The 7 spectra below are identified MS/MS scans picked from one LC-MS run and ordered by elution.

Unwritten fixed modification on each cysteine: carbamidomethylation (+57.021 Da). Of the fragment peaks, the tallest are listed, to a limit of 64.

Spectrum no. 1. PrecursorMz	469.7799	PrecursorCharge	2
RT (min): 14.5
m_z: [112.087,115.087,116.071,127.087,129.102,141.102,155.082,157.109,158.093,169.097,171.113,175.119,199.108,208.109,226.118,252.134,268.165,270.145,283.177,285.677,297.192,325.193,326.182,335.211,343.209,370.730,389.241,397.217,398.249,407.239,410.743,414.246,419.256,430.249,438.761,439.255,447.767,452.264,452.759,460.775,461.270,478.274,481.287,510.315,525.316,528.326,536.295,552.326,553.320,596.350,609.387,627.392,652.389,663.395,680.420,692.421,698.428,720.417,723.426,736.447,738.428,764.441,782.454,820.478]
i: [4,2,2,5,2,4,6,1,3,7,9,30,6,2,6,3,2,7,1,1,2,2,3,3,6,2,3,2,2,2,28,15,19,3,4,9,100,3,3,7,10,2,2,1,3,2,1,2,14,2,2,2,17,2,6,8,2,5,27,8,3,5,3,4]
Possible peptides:
* TPAVRAPAR - 0.99
Precursor error: -0.5 ppm
Order taken from the database: P7-A8
Fragment matches: 175.119 -> y1, 343.209 -> y3, 414.246 -> y4, 285.677 -> y5²⁺, 335.211 -> y6²⁺, 370.730 -> y7²⁺, 419.256 -> y8²⁺, 199.108 -> b2, 270.145 -> b3, 525.316 -> b5, 596.350 -> b6, 764.441 -> b8, 157.109 -> y1-H2O, 158.093 -> y1-NH3, 326.182 -> y3-NH3, 397.217 -> y4-NH3, 553.320 -> y5-NH3, 652.389 -> y6-NH3, 723.426 -> y7-NH3, 820.478 -> y8-NH3, 410.743 -> y8-NH3²⁺, 252.134 -> b3-H2O, 171.113 -> a2, 736.447 -> a8, 460.775 -> prec-H2O²⁺, 461.270 -> prec-NH3²⁺, 141.102 -> int(PA-CO), 169.097 -> int(PA), 268.165 -> int(PAV), 398.249 -> int(AVRA), 112.087 -> Imm-R-NH3

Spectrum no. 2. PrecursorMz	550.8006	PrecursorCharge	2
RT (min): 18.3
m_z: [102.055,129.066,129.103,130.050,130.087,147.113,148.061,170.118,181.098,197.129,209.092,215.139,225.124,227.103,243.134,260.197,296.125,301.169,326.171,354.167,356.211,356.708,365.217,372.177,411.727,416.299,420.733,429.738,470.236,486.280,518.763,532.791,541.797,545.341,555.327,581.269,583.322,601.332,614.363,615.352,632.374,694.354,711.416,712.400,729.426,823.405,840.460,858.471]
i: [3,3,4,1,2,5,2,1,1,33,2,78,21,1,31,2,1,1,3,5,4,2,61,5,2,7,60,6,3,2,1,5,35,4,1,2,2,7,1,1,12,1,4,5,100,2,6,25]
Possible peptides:
* EIEPSERIK - 0.99
Precursor error: -0.6 ppm
Order taken from the database: none
Fragment matches: 147.113 -> y1, 260.197 -> y2, 416.299 -> y3, 545.341 -> y4, 632.374 -> y5, 729.426 -> y6, 365.217 -> y6²⁺, 858.471 -> y7, 429.738 -> y7²⁺, 486.280 -> y8²⁺, 243.134 -> b2, 372.177 -> b3, 129.103 -> y1-H2O, 130.087 -> y1-NH3, 614.363 -> y5-H2O, 615.352 -> y5-NH3, 711.416 -> y6-H2O, 712.400 -> y6-NH3, 356.211 -> y6-H2O²⁺, 840.460 -> y7-H2O, 420.733 -> y7-H2O²⁺, 225.124 -> b2-H2O, 354.167 -> b3-H2O, 102.055 -> a1, 215.139 -> a2, 541.797 -> prec-H2O²⁺, 209.092 -> int(EP-H2O), 227.103 -> int(EP), 470.236 -> int(PSER), 583.322 -> int(PSERI)

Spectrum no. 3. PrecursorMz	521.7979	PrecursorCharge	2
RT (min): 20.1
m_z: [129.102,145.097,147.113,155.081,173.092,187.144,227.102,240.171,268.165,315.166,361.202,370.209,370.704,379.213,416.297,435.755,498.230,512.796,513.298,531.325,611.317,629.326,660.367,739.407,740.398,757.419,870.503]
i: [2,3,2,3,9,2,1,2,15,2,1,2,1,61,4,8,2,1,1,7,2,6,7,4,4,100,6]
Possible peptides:
* ATIPEDRIK - 0.99
Precursor error: -0.6 ppm
Order taken from the database: A1-T2, R7-I8
Fragment matches: 147.113 -> y1, 416.297 -> y3, 531.325 -> y4, 660.367 -> y5, 757.419 -> y6, 379.213 -> y6²⁺, 870.503 -> y7, 435.755 -> y7²⁺, 173.092 -> b2, 129.102 -> y1-H2O, 739.407 -> y6-H2O, 740.398 -> y6-NH3, 370.209 -> y6-H2O²⁺, 370.704 -> y6-NH3²⁺, 155.081 -> b2-H2O, 268.165 -> b3-H2O, 145.097 -> a2, 512.796 -> prec-H2O²⁺, 227.102 -> int(PE), 498.230 -> int(PEDR), 611.317 -> int(PEDRI), 513.298 -> prec-H2O²⁺+i

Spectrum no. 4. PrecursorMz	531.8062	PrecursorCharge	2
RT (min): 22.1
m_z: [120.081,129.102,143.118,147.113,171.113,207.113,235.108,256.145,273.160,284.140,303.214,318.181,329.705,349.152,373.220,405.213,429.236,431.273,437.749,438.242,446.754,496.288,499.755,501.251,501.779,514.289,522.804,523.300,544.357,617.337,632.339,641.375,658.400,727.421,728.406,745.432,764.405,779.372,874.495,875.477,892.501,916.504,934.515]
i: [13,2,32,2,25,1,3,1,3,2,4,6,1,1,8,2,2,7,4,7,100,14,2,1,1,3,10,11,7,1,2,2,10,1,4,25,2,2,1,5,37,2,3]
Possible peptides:
* AVFSNLQRK - 0.99
Precursor error: -0.3 ppm
Order taken from the database: none
Fragment matches: 147.113 -> y1, 303.214 -> y2, 431.273 -> y3, 544.357 -> y4, 658.400 -> y5, 329.705 -> y5²⁺, 745.432 -> y6, 373.220 -> y6²⁺, 892.501 -> y7, 446.754 -> y7²⁺, 496.288 -> y8²⁺, 171.113 -> b2, 318.181 -> b3, 405.213 -> b4, 632.339 -> b6, 916.504 -> b8, 129.102 -> y1-H2O, 641.375 -> y5-NH3, 727.421 -> y6-H2O, 728.406 -> y6-NH3, 874.495 -> y7-H2O, 875.477 -> y7-NH3, 437.749 -> y7-H2O²⁺, 438.242 -> y7-NH3²⁺, 501.251 -> b5-H2O, 143.118 -> a2, 522.804 -> prec-H2O²⁺, 207.113 -> int(FS-CO), 235.108 -> int(FS), 349.152 -> int(FSN), 120.081 -> Imm-F

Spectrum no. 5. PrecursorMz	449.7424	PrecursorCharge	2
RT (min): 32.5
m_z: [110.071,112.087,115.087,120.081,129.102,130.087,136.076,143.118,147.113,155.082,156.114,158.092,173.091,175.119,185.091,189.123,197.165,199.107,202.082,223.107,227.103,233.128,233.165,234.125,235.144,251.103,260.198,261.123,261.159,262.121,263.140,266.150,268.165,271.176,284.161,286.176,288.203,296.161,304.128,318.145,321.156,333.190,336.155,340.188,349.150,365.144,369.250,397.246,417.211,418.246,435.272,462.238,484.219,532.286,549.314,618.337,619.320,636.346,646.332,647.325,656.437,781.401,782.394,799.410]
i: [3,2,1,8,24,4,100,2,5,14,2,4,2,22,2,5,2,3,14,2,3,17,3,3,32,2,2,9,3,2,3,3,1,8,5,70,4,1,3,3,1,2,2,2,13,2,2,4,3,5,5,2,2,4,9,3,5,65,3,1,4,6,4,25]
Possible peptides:
* VYSNFLR - 0.99
Precursor error: -0.7 ppm
Order taken from the database: none
Fragment matches: 175.119 -> y1, 288.203 -> y2, 435.272 -> y3, 549.314 -> y4, 636.346 -> y5, 799.410 -> y6, 263.140 -> b2, 158.092 -> y1-NH3, 271.176 -> y2-NH3, 418.246 -> y3-NH3, 532.286 -> y4-NH3, 618.337 -> y5-H2O, 619.320 -> y5-NH3, 781.401 -> y6-H2O, 235.144 -> a2, 202.082 -> int(SN), 223.107 -> int(YS-CO), 233.165 -> int(FL-CO), 251.103 -> int(YS), 261.159 -> int(FL), 349.150 -> int(SNF), 365.144 -> int(YSN), 462.238 -> int(SNFL), 112.087 -> Imm-R-NH3, 120.081 -> Imm-F, 136.076 -> Imm-Y

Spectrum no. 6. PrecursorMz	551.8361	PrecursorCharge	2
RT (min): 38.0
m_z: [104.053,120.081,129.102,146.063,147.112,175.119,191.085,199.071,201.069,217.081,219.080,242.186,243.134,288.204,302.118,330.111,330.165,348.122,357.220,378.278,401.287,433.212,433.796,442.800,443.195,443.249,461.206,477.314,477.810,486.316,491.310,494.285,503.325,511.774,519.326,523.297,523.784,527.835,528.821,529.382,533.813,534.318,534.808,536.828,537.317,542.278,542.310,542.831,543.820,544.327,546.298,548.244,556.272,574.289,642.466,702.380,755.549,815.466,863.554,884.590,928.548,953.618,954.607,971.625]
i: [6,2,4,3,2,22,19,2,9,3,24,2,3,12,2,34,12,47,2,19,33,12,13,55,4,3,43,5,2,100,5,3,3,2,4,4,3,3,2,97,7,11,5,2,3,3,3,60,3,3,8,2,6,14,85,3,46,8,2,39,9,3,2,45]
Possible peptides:
* MSELIKIIR - 0.99
Precursor error: -0.3 ppm
Order taken from the database: none
Fragment matches: 175.119 -> y1, 288.204 -> y2, 401.287 -> y3, 529.382 -> y4, 642.466 -> y5, 755.549 -> y6, 378.278 -> y6²⁺, 884.590 -> y7, 442.800 -> y7²⁺, 971.625 -> y8, 486.316 -> y8²⁺, 219.080 -> b2, 348.122 -> b3, 461.206 -> b4, 574.289 -> b5, 702.380 -> b6, 815.466 -> b7, 928.548 -> b8, 433.796 -> y7-H2O²⁺, 953.618 -> y8-H2O, 477.314 -> y8-H2O²⁺, 201.069 -> b2-H2O, 330.111 -> b3-H2O, 443.195 -> b4-H2O, 191.085 -> a2, 433.212 -> a4, 546.298 -> a5, 542.831 -> prec-H2O²⁺, 199.071 -> int(SE-H2O), 217.081 -> int(SE), 242.186 -> int(IK), 243.134 -> int(EL), 330.165 -> int(SEL), 443.249 -> int(SELI), 104.053 -> Imm-M

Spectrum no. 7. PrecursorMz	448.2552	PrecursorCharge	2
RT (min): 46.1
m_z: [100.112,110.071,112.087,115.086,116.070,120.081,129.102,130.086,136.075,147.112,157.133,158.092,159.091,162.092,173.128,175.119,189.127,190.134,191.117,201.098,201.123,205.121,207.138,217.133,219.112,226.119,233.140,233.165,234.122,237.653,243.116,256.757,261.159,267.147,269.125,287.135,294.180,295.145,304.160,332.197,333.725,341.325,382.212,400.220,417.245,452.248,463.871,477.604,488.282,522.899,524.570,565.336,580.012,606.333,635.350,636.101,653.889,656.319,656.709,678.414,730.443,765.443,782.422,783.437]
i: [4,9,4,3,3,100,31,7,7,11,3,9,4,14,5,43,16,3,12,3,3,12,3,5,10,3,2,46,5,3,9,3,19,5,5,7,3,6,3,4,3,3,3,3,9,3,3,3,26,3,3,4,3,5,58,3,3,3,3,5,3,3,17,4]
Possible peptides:
* LFFALER - 0.99
Precursor error: -0.5 ppm
Order taken from the database: none
Fragment matches: 175.119 -> y1, 304.160 -> y2, 417.245 -> y3, 488.282 -> y4, 635.350 -> y5, 782.422 -> y6, 261.159 -> b2, 158.092 -> y1-NH3, 287.135 -> y2-NH3, 400.220 -> y3-NH3, 233.165 -> a2, 191.117 -> int(FA-CO), 219.112 -> int(FA), 267.147 -> int(FF-CO), 295.145 -> int(FF), 332.197 -> int(FAL), 112.087 -> Imm-R-NH3, 120.081 -> Imm-F

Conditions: Recorded for this sample: run type: standard. These are HCD spectra. No biological sample was used; the peptides were synthesised.